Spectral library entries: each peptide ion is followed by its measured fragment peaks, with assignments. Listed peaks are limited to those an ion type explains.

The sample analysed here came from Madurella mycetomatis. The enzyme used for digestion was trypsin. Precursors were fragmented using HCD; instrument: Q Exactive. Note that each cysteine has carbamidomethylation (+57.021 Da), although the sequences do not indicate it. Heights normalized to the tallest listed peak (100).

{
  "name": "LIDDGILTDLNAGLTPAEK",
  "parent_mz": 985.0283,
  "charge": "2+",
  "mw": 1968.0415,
  "peaks": [[199.181, 32, "a2+"], [227.174, 11, "b2+"], [258.145, 13, "y2-H2O+"], [270.145, 7, "TPA internal"], [276.157, 11, "y2+"], [286.139, 27, "DGI internal"], [288.082, 38, "DDG internal"], [298.140, 21, "PAE internal"], [347.191, 7, "y3+"], [399.226, 11, "DGIL internal"], [401.167, 44, "IDDG internal"], [444.247, 100, "y4+"], [486.259, 13, "a5+"], [496.236, 8, "b5-H2O+"], [514.253, 33, "b5+"], [545.296, 25, "y5+"], [609.320, 8, "b6-H2O+"], [697.383, 10, "y7-H2O+"], [715.391, 23, "y7+"], [1013.554, 10, "y10+"], [1229.628, 20, "y12+"], [1342.732, 13, "y13+"], [1343.733, 13, "y13+ M+1"]]
}
Match probability: 0.99

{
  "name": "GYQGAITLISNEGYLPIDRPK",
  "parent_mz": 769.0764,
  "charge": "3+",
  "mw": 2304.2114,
  "peaks": [[183.112, 6, "IS-H2O internal"], [186.088, 9, "QG internal"], [187.144, 16, "IT-CO internal"], [193.097, 60, "a2+"], [197.129, 15, "IT-H2O internal"], [201.124, 5, "IS internal"], [215.139, 26, "IT internal"], [221.092, 13, "b2+"], [229.119, 7, "ID internal"], [242.151, 6, "GAI internal"], [244.093, 5, "NE internal"], [257.124, 7, "QGA internal"], [326.171, 6, "PID internal"], [332.125, 5, "b3-NH3+"], [343.198, 10, "GAIT internal"], [349.152, 7, "b3+"], [400.266, 31, "y3+"], [482.274, 10, "PIDR internal"], [628.377, 7, "y5+"], [708.408, 10, "y6-NH3+"], [725.430, 100, "y6+"], [838.523, 23, "y7+"], [1001.573, 8, "y8+"], [1058.593, 27, "y9+"], [1187.636, 16, "y10+"], [1301.675, 12, "y11+"], [1302.688, 12, "y11+ M+1"], [1388.724, 46, "y12+"], [1501.798, 15, "y13+"]]
}
Match probability: 0.99

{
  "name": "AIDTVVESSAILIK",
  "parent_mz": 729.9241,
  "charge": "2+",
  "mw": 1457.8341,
  "peaks": [[147.113, 20, "y1+"], [157.134, 100, "a2+"], [173.129, 10, "TV-CO internal"], [185.129, 66, "b2+"], [189.087, 13, "DT-CO internal"], [199.071, 22, "DT-H2O internal"], [199.181, 11, "IL-CO internal"], [201.124, 16, "TV internal"], [217.082, 45, "DT internal"], [227.175, 9, "IL internal"], [228.098, 12, "SSA-H2O internal"], [229.119, 18, "ID internal"], [246.109, 10, "SSA internal"], [260.197, 21, "y2+"], [272.162, 12, "a3+"], [298.140, 47, "DTV-H2O internal"], [298.212, 7, "AIL internal"], [300.155, 28, "b3+"], [316.149, 25, "DTV internal"], [359.194, 21, "SSAI internal"], [373.282, 30, "y3+"], [375.151, 15, "ESSA internal"], [383.192, 59, "b4-H2O+"], [385.243, 8, "SAIL internal"], [401.203, 26, "b4+"], [415.220, 8, "DTVV internal"], [482.262, 13, "b5-H2O+"], [486.366, 13, "y4+"], [860.507, 23, "y8+"], [959.580, 53, "y9+"], [1058.644, 8, "y10+"], [1274.718, 7, "y12+"]]
}
Match probability: 0.99